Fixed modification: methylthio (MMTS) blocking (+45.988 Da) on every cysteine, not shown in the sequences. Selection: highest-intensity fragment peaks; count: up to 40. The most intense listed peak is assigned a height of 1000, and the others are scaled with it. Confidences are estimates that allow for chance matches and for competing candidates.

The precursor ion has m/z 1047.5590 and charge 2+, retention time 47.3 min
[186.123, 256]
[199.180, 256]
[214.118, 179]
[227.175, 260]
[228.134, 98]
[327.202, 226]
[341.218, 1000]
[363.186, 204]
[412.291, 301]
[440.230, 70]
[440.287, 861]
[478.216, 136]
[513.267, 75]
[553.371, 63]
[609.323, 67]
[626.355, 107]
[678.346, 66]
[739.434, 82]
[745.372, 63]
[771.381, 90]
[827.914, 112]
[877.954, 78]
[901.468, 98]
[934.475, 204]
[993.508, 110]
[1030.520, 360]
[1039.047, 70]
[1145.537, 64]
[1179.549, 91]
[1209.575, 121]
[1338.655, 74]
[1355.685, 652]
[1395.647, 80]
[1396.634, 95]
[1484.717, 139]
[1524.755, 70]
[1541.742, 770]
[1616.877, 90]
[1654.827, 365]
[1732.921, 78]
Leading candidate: IINVIGEPIDERGPIDTDK 99%
Mods: none | Molecular formula: C91H152N24O32 | Matched intensity: 87% | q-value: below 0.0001 | Source protein: H(+)-transporting two-sector ATPase (LOC103506594, A0A1S3CWJ4) | Location: 137-155 | Protein's organism: Diaphorina citri | Order not fixed by the main ion series: P8-I9, G13-I15, T17-K19
Identified fragments: 186.123 is internal-NV-CO; 199.180 is a(2)+; 214.118 is internal-NV; 227.175 is b(2)+; 228.134 is internal-IN; 327.202 is internal-INV; 341.218 is b(3)+; 363.186 is y(3)+; 412.291 is a(4)+; 440.287 is b(4)+; 478.216 is y(4)+; 553.371 is b(5)+; 678.346 is y(12)++; 739.434 is b(7)+; 745.372 is y(7)+; 771.381 is y(14)++; 827.914 is y(15)++; 901.468 is y(8)+; 934.475 is y(17)++; 1030.520 is y(9)+; 1039.047 is p-NH3++; 1145.537 is y(10)+; 1338.655 is y(12)-NH3+; 1355.685 is y(12)+; 1484.717 is y(13)+; 1541.742 is y(14)+; 1616.877 is b(15)+; 1654.827 is y(15)+

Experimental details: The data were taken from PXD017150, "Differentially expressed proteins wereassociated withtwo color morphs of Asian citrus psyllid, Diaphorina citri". Species: Diaphorina citri. Protein digestion was performed with trypsin. Instrument used: Q Exactive.